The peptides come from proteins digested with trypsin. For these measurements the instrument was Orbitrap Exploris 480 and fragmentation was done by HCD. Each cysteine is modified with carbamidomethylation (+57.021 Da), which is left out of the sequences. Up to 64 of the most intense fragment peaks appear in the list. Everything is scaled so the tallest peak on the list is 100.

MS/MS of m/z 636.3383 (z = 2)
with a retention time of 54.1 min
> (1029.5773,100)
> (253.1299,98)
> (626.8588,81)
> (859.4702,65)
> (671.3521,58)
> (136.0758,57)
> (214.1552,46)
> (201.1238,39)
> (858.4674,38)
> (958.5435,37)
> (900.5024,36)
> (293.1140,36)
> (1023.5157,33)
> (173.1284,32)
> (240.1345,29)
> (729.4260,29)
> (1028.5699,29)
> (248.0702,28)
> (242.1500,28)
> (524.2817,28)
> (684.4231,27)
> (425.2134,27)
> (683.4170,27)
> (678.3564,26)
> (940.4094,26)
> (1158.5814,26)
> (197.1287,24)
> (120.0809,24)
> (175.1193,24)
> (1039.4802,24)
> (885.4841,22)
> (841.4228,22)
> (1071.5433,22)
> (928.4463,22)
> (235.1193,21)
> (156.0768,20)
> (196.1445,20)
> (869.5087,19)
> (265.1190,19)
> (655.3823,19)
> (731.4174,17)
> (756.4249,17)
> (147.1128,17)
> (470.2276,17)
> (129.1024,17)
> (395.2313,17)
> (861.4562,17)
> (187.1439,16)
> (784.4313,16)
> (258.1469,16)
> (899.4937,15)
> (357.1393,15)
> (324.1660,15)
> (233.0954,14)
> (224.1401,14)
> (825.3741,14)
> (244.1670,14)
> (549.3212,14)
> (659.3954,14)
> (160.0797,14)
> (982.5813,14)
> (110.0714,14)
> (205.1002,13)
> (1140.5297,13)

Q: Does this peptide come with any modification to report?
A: Negative.

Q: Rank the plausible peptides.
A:
1) ISGETIFVTAPH [99%]

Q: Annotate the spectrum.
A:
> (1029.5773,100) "none"
> (253.1299,98) "y2"
> (626.8588,81) "none"
> (859.4702,65) "none"
> (671.3521,58) "y6"
> (136.0758,57) "none"
> (214.1552,46) "none"
> (201.1238,39) "b2"
> (858.4674,38) "none"
> (958.5435,37) "none"
> (900.5024,36) "none"
> (293.1140,36) "none"
> (1023.5157,33) "none"
> (173.1284,32) "a2"
> (240.1345,29) "b3-H2O"
> (729.4260,29) "none"
> (1028.5699,29) "none"
> (248.0702,28) "none"
> (242.1500,28) "none"
> (524.2817,28) "y5"
> (684.4231,27) "none"
> (425.2134,27) "y4"
> (683.4170,27) "none"
> (678.3564,26) "none"
> (940.4094,26) "none"
> (1158.5814,26) "y11"
> (197.1287,24) "none"
> (120.0809,24) "imm F"
> (175.1193,24) "none"
> (1039.4802,24) "none"
> (885.4841,22) "y8"
> (841.4228,22) "none"
> (1071.5433,22) "y10"
> (928.4463,22) "none"
> (235.1193,21) "y2-H2O"
> (156.0768,20) "y1"
> (196.1445,20) "none"
> (869.5087,19) "none"
> (265.1190,19) "none"
> (655.3823,19) "none"
> (731.4174,17) "none"
> (756.4249,17) "none"
> (147.1128,17) "none"
> (470.2276,17) "b5-H2O"
> (129.1024,17) "none"
> (395.2313,17) "none"
> (861.4562,17) "none"
> (187.1439,16) "none"
> (784.4313,16) "y7"
> (258.1469,16) "b3"
> (899.4937,15) "none"
> (357.1393,15) "none"
> (324.1660,15) "y3"
> (233.0954,14) "none"
> (224.1401,14) "none"
> (825.3741,14) "none"
> (244.1670,14) "none"
> (549.3212,14) "none"
> (659.3954,14) "none"
> (160.0797,14) "none"
> (982.5813,14) "none"
> (110.0714,14) "imm H"
> (205.1002,13) "none"
> (1140.5297,13) "none"